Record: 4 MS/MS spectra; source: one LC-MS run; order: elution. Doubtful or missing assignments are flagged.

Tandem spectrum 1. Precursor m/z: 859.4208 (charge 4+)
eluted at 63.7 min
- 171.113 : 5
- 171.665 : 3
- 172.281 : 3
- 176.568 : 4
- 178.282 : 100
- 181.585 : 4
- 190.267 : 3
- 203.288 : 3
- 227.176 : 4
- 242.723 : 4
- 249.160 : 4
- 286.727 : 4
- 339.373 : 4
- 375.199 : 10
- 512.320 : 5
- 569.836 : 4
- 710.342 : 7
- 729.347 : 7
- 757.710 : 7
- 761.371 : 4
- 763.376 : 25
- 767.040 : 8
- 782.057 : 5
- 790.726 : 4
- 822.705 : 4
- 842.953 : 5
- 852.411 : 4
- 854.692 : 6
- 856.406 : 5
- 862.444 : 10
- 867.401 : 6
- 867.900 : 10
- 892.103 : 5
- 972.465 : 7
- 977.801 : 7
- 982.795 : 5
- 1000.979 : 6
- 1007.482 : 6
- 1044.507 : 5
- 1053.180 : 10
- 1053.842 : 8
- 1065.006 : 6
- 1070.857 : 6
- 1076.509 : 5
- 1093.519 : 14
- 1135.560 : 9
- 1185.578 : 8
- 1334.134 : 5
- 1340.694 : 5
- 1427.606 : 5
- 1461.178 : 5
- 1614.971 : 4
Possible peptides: none found

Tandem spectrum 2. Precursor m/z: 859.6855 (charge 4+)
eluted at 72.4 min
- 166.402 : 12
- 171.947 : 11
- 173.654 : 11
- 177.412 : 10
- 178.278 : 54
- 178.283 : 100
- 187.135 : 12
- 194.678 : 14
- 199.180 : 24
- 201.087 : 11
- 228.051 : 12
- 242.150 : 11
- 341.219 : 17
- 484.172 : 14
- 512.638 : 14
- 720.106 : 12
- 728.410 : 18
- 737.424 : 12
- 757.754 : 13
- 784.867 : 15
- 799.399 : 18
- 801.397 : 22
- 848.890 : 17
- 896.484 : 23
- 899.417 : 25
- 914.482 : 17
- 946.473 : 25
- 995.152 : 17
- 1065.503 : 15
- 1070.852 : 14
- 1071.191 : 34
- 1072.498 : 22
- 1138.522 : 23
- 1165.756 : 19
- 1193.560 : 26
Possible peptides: no confident match

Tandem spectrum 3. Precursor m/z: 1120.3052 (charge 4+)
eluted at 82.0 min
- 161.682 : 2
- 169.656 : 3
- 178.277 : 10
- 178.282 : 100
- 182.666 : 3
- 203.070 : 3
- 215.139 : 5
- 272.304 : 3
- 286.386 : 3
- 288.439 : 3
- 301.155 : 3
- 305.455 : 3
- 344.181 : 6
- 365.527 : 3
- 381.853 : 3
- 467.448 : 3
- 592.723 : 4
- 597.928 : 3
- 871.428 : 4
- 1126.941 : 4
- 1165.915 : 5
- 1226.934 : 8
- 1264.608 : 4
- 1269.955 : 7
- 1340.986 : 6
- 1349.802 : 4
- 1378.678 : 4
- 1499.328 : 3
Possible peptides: none found

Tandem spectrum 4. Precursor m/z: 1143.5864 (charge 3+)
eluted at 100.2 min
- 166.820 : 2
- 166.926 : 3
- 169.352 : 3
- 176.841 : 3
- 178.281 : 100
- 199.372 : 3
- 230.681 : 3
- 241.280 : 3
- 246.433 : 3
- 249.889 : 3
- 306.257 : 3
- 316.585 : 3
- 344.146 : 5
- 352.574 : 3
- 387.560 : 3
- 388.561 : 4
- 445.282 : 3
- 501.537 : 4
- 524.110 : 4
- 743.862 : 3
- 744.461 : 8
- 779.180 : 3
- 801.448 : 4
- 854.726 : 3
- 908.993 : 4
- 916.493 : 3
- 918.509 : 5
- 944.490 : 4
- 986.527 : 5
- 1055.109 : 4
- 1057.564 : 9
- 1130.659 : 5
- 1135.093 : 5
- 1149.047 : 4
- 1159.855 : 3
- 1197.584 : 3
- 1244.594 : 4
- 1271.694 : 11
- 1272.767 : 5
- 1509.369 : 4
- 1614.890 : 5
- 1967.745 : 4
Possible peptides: unassigned

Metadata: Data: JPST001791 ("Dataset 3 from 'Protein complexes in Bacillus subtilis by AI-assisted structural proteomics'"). The sample was sourced from Bacillus subtilis subsp. subtilis str. 168. Recorded for this sample: strain: 168; material: cells, soluble proteome; treatment: in-cell crosslinking with DSSO; extract: crosslinked peptides enriched by cation exchange and size exclusion chromatography. Enzyme: trypsin. Spectra from Orbitrap Fusion Lumos.